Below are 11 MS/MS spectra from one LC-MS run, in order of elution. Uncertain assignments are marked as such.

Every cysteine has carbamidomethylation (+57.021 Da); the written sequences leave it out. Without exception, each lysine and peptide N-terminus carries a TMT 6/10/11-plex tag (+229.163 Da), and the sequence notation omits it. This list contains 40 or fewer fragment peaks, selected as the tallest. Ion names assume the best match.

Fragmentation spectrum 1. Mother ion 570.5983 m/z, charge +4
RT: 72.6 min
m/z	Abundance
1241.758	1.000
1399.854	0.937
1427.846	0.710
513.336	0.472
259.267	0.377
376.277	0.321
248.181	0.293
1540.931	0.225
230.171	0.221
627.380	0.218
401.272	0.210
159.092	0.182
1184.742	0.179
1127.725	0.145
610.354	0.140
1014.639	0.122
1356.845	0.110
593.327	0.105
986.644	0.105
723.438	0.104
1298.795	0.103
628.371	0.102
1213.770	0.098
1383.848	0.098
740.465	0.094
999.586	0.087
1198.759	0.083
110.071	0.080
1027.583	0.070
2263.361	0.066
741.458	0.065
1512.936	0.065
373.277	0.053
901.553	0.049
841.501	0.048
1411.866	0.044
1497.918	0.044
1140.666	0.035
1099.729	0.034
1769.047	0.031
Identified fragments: 376.277 [y_1] | 230.171 [cleaved tag]
Proposed sequence: M(ox)KPSTNRMLTRIK, 15% or LAEAKQQ(deam)LPNIHTK, 5% or LAEAKQ(deam)QLPNIHTK, 5% or LAEAKQQLPNIHTK with an M+1 precursor, 5%

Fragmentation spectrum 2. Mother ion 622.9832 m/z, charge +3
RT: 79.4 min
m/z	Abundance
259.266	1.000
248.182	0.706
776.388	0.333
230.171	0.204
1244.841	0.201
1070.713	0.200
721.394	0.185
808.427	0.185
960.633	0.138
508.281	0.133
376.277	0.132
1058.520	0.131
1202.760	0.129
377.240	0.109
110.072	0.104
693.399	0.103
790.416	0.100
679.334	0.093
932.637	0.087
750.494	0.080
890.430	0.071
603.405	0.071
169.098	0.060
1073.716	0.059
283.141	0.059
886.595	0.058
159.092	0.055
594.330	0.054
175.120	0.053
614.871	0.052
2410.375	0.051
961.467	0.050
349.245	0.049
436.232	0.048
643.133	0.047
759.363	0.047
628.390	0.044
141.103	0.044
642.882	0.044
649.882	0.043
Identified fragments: 776.388 [y_6] | 230.171 [cleaved tag] | 721.394 [b_4] | 808.427 [b_5] | 508.281 [b_2] | 1058.520 [y_9] | 377.240 [b_1] | 693.399 [a_4] | 790.416 [b_5-H2O] | 679.334 [y_5] | 890.430 [y_7] | 283.141 [int(PAN)] | 159.092 [imm(W)] | 594.330 [a_3] | 175.120 [y_1] | 961.467 [y_8] | 349.245 [a_1] | 436.232 [y_3] | 759.363 [y_6-NH3]
Proposed sequence: FMNVSPANPGWFNR with an M+1 precursor, 99%

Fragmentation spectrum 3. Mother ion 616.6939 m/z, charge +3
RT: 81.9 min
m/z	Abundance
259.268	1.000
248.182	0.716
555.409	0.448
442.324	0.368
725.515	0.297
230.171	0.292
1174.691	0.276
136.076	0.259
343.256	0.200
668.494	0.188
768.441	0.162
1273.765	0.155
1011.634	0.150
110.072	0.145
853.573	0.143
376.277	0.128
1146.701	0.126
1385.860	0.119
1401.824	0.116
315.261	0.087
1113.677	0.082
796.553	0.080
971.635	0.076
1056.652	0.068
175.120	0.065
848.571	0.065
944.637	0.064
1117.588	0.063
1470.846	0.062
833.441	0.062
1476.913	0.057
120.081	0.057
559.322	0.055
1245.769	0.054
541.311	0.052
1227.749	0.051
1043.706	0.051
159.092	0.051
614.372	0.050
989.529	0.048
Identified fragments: 555.409 [b_3] | 442.324 [b_2] | 725.515 [b_5] | 230.171 [cleaved tag] | 136.076 [imm(Y)] | 343.256 [b_1] | 668.494 [b_4] | 768.441 [y_8-CH4SO] | 853.573 [b_7] | 315.261 [a_1] | 796.553 [b_6] | 175.120 [y_1] | 541.311 [y_5-CH4SO]
Proposed sequence: IVILGAGYGGLM(ox)T(-h2o)VTR, 40% or IVILGAGYGGLM(ox)TVT(-h2o)R, 40%
Positional isomers that this scan does not fully resolve.

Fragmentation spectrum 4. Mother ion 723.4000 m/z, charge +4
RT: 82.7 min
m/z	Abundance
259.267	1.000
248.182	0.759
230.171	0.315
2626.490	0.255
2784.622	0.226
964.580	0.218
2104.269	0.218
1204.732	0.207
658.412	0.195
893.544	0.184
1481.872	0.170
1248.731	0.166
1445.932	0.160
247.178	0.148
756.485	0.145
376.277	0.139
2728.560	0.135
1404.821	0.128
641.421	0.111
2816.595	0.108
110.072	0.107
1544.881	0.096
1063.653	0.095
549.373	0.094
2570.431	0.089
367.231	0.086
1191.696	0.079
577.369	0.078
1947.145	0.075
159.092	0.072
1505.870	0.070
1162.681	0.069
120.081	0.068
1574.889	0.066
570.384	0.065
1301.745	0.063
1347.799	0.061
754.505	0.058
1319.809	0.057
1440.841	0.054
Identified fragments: 230.171 [cleaved tag] | 964.580 [b_7] | 893.544 [b_6] | 1248.731 [b_10] | 756.485 [b_5] | 376.277 [y_1] | 1404.821 [b_12] | 110.072 [imm(H)] | 1544.881 [b_14-H2O] | 1063.653 [b_8] | 120.081 [imm(F)] | 1347.799 [b_11] | 1319.809 [a_11]
Proposed sequence: LNTVVHAVQGVGASVQQFNTSM(ox)K with an M+1 precursor, 85%

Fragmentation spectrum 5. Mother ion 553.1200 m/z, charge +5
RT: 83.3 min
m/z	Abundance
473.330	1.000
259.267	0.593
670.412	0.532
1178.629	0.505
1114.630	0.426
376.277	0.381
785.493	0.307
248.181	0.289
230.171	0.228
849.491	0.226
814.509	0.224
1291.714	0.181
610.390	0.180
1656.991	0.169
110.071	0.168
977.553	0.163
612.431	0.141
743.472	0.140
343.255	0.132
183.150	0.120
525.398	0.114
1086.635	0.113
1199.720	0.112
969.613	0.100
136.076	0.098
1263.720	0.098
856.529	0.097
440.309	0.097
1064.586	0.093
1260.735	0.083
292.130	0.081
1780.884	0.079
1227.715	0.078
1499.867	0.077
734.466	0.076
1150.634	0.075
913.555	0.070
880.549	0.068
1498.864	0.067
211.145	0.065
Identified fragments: 473.330 [y_2] | 1178.629 [b_6] | 1114.630 [b_6-CH4SO] | 376.277 [y_1] | 785.493 [b_3-CH4SO] | 230.171 [cleaved tag] | 849.491 [b_3] | 1291.714 [b_7] | 610.390 [y_3] | 110.071 [imm(H)] | 977.553 [b_4] | 183.150 [int(LP-CO)] | 969.613 [y_6] | 136.076 [imm(Y)] | 1263.720 [a_7] | 856.529 [y_5] | 1064.586 [b_5] | 1260.735 [y_8] | 292.130 [int(YQ)] | 1227.715 [b_7-CH4SO] | 734.466 [b_2] | 1150.634 [a_6] | 913.555 [b_4-CH4SO] | 211.145 [int(LP)]
Proposed sequence: M(ox)KN(deam)QSNLPLYQLFVHPK, 95%

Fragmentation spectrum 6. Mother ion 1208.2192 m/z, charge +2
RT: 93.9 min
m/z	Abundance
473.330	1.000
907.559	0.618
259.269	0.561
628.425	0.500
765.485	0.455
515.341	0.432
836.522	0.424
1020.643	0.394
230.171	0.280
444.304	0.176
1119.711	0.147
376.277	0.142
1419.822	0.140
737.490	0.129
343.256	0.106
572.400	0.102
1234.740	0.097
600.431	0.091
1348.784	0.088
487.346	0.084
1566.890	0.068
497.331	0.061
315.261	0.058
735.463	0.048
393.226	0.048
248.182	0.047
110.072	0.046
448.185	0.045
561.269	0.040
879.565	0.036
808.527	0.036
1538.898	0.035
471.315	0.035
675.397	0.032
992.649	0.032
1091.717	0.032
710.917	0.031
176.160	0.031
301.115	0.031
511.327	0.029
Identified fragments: 473.330 [y_2] | 907.559 [b_7] | 628.425 [b_4] | 765.485 [b_5] | 515.341 [b_3] | 836.522 [b_6] | 1020.643 [b_8] | 230.171 [cleaved tag] | 444.304 [b_2] | 1119.711 [b_9] | 376.277 [y_1] | 1419.822 [b_13] | 737.490 [a_5] | 343.256 [b_1] | 572.400 [y_3] | 1234.740 [b_10] | 600.431 [a_4] | 1348.784 [b_12] | 487.346 [a_3] | 1566.890 [b_14] | 497.331 [b_3-H2O] | 315.261 [a_1] | 735.463 [y_4] | 393.226 [int(ALHA)] | 110.072 [imm(H)] | 879.565 [a_7] | 808.527 [a_6] | 1538.898 [a_14] | 992.649 [a_8] | 1091.717 [a_9] | 301.115 [int(N(deam)GGA)]
Proposed sequence: LTALHAALVN(deam)GGAFLYVPK with an M+1 precursor, 90%

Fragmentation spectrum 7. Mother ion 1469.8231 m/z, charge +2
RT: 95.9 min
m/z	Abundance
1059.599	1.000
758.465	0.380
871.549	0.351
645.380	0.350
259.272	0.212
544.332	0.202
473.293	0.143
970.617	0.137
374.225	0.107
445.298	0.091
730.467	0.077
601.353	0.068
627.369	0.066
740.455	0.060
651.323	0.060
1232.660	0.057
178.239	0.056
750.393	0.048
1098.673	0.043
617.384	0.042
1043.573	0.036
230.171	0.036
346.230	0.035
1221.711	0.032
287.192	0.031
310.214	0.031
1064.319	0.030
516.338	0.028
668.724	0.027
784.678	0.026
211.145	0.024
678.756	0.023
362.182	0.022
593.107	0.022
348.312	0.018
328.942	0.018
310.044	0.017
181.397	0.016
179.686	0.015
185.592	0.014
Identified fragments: 1059.599 [y_10] | 758.465 [b_6] | 871.549 [b_7] | 645.380 [b_5] | 544.332 [b_4] | 473.293 [b_3] | 970.617 [b_8] | 374.225 [b_2] | 445.298 [a_3] | 730.467 [a_6] | 627.369 [b_5-H2O] | 740.455 [b_6-H2O] | 651.323 [y_6] | 750.393 [y_7] | 1098.673 [b_9] | 617.384 [a_5] | 230.171 [cleaved tag] | 346.230 [a_2] | 287.192 [b_1] | 310.214 [int(PIV)] | 516.338 [a_4] | 211.145 [int(PI)] | 362.182 [y_3-NH3]
Proposed sequence: GSVATLLVQTGTLHVGDPIVVGNTFGR with an M+1 precursor, 90%

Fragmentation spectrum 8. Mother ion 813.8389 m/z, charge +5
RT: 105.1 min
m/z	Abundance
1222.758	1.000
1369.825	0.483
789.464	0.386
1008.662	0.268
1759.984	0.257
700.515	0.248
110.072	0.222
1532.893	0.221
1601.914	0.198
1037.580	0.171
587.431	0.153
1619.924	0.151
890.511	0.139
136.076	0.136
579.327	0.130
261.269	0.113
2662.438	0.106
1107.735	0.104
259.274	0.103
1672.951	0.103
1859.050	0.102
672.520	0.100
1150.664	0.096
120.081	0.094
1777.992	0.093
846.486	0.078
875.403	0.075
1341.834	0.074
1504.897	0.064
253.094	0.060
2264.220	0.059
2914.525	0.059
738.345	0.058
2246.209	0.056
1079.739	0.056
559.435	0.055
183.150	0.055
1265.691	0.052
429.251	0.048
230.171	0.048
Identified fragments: 1222.758 [b_7] | 1369.825 [b_8] | 789.464 [y_7] | 1008.662 [b_5] | 1759.984 [b_12-H2O] | 700.515 [b_2] | 110.072 [imm(H)] | 1532.893 [b_9] | 1601.914 [b_10-H2O] | 1037.580 [y_9] | 587.431 [b_1] | 1619.924 [b_10] | 890.511 [y_8] | 136.076 [imm(Y)] | 579.327 [y_5] | 2662.438 [b_20] | 1107.735 [b_6] | 1672.951 [b_11-H2O] | 1859.050 [b_13-H2O] | 672.520 [a_2] | 1150.664 [y_10] | 120.081 [imm(F)] | 1777.992 [b_12] | 1341.834 [a_8] | 1504.897 [a_9] | 253.094 [int(DH)] | 2264.220 [b_16] | 2914.525 [b_22] | 2246.209 [b_16-H2O] | 1079.739 [a_6] | 559.435 [a_1] | 1265.691 [y_11] | 429.251 [int(PIFA)] | 230.171 [cleaved tag]
Proposed sequence: KLPPNVDFYSASVYHSLGIDHDLFTPIFAVSR with an M+1 precursor, 99%

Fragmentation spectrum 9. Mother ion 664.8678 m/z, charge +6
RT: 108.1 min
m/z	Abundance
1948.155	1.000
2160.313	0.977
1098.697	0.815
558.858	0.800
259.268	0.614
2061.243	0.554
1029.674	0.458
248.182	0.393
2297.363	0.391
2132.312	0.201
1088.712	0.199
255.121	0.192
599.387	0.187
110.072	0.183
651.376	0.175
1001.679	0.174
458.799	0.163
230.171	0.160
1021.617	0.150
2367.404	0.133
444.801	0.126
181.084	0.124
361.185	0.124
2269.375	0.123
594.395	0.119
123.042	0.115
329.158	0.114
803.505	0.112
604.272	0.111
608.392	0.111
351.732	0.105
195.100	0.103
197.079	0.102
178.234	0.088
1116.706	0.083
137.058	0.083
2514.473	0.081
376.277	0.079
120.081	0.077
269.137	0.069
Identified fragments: 1948.155 [b_12] | 2160.313 [b_14] | 2061.243 [b_13] | 2297.363 [b_15] | 2132.312 [a_14] | 110.072 [imm(H)] | 230.171 [cleaved tag] | 1021.617 [b_6] | 361.185 [y_3] | 2269.375 [a_15] | 604.272 [y_5] | 120.081 [imm(F)]
Proposed sequence: IFFIRDPLKFPDLVHAFQPDPVTNIQDGER with an M+1 precursor, 30%

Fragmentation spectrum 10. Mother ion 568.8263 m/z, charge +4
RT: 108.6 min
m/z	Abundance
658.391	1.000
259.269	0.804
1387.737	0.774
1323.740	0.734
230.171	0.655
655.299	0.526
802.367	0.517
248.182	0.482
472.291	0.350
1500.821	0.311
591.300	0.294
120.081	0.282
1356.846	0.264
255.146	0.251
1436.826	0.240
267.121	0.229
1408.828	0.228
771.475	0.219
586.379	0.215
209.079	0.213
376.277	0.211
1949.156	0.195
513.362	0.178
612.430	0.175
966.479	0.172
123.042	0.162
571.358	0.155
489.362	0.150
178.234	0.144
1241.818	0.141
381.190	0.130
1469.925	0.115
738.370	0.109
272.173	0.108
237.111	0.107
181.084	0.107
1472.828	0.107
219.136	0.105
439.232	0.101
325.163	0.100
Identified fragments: 658.391 [y_6] | 1387.737 [b_7] | 1323.740 [b_7-CH4SO] | 230.171 [cleaved tag] | 655.299 [b_3] | 802.367 [b_4] | 472.291 [y_4] | 1500.821 [b_8] | 591.300 [b_3-CH4SO] | 120.081 [imm(F)] | 1356.846 [y_10] | 255.146 [y_2-NH3] | 1436.826 [b_8-CH4SO] | 771.475 [y_7] | 586.379 [int(LDK)] | 966.479 [b_6-CH4SO] | 571.358 [y_5] | 1241.818 [y_9] | 1469.925 [y_11] | 738.370 [b_4-CH4SO] | 272.173 [y_2] | 1472.828 [a_8]
Proposed sequence: M(ox)YDFLDKLISVSLPR with an M+1 precursor, 99%

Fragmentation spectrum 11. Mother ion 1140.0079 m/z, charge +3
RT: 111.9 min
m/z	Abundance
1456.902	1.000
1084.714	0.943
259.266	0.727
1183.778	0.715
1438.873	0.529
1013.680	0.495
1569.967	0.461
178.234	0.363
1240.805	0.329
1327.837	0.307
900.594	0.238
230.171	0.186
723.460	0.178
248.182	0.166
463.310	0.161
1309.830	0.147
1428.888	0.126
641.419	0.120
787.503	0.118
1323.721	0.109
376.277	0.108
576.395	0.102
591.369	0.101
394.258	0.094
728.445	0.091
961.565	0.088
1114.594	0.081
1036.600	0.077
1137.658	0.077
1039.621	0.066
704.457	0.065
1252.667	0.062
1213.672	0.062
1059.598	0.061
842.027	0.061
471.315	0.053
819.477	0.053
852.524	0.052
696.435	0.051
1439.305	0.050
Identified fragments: 1084.714 [b_6] | 1183.778 [b_7] | 1438.873 [b_10-H2O] | 1013.680 [b_5] | 1569.967 [b_11] | 1240.805 [b_8] | 1327.837 [b_9] | 900.594 [b_4] | 230.171 [cleaved tag] | 723.460 [y_4] | 463.310 [y_2] | 1309.830 [b_9-H2O] | 787.503 [b_3] | 1323.721 [y_10] | 376.277 [y_1] | 576.395 [y_3] | 394.258 [b_3(2+)] | 1036.600 [y_7] | 1137.658 [y_8] | 1252.667 [y_9] | 842.027 [b_12(2+)]
Proposed sequence: KAEIIAVGSELLLGQIAN(deam)TNAQFISK with an M+1 precursor, 85%

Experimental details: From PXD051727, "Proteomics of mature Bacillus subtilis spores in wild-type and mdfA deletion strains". Organism of origin: Bacillus subtilis PY79. Conditions of this sample: strain: PY79; material: mature spores; extract: high pH reversed-phase peptide fraction; fraction: 8. Proteins were cut into peptides with trypsin. Instrument | Orbitrap Fusion.